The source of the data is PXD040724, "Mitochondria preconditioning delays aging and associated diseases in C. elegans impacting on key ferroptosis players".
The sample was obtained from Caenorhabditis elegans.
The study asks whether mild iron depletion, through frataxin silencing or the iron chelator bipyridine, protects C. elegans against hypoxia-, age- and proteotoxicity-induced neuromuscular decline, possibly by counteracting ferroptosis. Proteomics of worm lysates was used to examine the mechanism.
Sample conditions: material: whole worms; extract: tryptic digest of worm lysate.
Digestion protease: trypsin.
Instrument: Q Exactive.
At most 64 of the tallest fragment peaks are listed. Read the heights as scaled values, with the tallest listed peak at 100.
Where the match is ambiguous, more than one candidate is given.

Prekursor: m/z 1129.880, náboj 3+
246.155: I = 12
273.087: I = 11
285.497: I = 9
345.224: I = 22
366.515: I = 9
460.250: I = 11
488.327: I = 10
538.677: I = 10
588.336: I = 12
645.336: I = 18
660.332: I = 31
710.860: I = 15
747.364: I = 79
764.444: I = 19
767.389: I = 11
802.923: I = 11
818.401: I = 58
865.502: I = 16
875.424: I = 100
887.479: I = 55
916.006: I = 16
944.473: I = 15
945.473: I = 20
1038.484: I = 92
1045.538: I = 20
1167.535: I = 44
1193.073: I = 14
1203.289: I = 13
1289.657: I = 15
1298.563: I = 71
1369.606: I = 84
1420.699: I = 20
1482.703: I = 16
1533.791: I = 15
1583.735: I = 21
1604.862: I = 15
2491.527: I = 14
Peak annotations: 246.155 y2, 345.224 y3, 460.250 y4, 645.336 b13(2+), 660.332 y6, 710.860 b14(2+), 747.364 y7, 764.444 b7, 767.389 b15(2+), 802.923 b16(2+), 818.401 y8, 875.424 y9, 944.473 b19-H2O(2+), 1038.484 y10, 1045.538 b21(2+), 1167.535 y11, 1289.657 b13, 1298.563 y12, 1369.606 y13, 1420.699 b14, 1482.703 y14, 1533.791 b15, 1583.735 y15
Call: MLGVHIIGPNAGEMIAEATLAMEYGASAEDVAR (very strong)
Calculated mass: 3386.6309 Da | Share of listed intensity explained: 78% | Bonds covered: 18 of 32 | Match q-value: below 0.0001 | Protein's organism: Caenorhabditis elegans | Observed mass: 3386.618 Da